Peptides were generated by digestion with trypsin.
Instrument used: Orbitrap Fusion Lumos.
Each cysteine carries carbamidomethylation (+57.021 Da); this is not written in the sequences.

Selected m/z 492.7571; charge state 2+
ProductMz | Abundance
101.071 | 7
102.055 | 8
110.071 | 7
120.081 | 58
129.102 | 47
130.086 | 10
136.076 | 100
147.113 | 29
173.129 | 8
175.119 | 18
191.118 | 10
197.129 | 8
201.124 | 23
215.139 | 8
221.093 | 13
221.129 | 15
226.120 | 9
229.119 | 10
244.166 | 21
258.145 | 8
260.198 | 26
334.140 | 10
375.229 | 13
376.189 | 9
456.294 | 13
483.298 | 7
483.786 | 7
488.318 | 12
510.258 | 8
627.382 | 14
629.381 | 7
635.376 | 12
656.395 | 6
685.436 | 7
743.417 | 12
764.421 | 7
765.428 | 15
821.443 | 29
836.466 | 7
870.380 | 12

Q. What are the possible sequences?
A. YGEFIDLK (confidence 99%)

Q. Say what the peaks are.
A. Imm-Y 136.076, Imm-F 120.081, y1-H2O 129.102, y7 821.443, y1 147.113, y2 260.198, internal ID-CO 201.124, b2 221.093, y3 375.229, y5 635.376, internal ID 229.119, internal GEF 334.140, y1-NH3 130.086, internal FID 376.189, Imm-E 102.055, y6 764.421

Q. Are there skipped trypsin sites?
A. None.

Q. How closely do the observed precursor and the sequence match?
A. The m/z should be 492.7555 in theory, so the error is +3.3 ppm.